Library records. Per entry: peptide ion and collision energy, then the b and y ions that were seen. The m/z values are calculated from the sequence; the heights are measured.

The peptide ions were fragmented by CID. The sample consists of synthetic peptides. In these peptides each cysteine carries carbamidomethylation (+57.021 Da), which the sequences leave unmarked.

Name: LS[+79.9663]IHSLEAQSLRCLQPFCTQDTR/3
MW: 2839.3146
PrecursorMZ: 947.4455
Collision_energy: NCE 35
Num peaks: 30
276.167 6 y2
391.194 1 y3
512.729 20 y8²⁺
519.252 2 y4
576.759 3 y9²⁺
620.300 3 y5
633.301 5 y10²⁺
713.316 2 y11²⁺
731.349 1 b6
780.331 4 y6
791.367 8 y12²⁺
844.913 2 b14²⁺
847.909 3 y13²⁺
860.391 81 b7
891.425 8 y14²⁺
908.942 100 b15²⁺
927.399 4 y7
955.454 4 y15²⁺
990.973 20 y16²⁺
1024.452 72 y8
1055.494 18 y17²⁺
1112.036 8 y18²⁺
1146.519 3 b10
1152.510 9 y9
1155.552 23 y19²⁺
1161.542 2 b19²⁺
1224.081 8 y20²⁺
1225.571 8 b20²⁺
1283.085 7 b21²⁺
1425.625 1 y11

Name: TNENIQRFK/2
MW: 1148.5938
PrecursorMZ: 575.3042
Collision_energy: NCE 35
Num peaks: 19
216.098 34 b2
294.181 38 y2
345.140 23 b3
346.216 6 y5²⁺
403.238 24 y6²⁺
428.717 17 b7²⁺
450.282 100 y3
459.183 79 b4
467.759 71 y7²⁺
502.251 26 b8²⁺
524.780 53 y8²⁺
578.341 6 y4
691.425 39 y5
700.326 6 b6
805.468 82 y6
856.427 46 b7
934.510 52 y7
1003.496 81 b8
1048.553 2 y8

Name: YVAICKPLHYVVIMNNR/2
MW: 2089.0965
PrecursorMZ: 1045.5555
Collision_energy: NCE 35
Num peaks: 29
334.176 3 b3
403.205 2 y3
447.260 2 b4
534.245 6 y4
607.291 3 b5
647.329 8 y5
678.366 2 y11²⁺
735.386 2 b6
742.414 7 y12²⁺
746.398 8 y6
822.429 13 y13²⁺
844.457 2 b14²⁺
845.466 8 y7
878.971 13 y14²⁺
914.490 22 y15²⁺
945.523 3 b8
964.024 3 y16²⁺
1008.530 15 y8
1082.582 7 b9
1145.588 15 y9
1245.645 5 b10
1258.672 4 y10
1344.713 6 b11
1355.725 100 y11
1443.782 7 b12
1483.820 11 y12
1556.866 6 b13
1643.851 13 y13
1687.906 2 b14

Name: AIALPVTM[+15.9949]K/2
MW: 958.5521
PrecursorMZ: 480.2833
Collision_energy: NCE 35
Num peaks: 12
185.128 25 b2
256.166 37 b3
296.162 10 y5²⁺
352.704 1 y6²⁺
369.250 35 b4
388.223 19 y7²⁺
395.196 3 y3
444.765 2 y8²⁺
565.371 2 b6
591.317 100 y5
704.401 29 y6
775.438 61 y7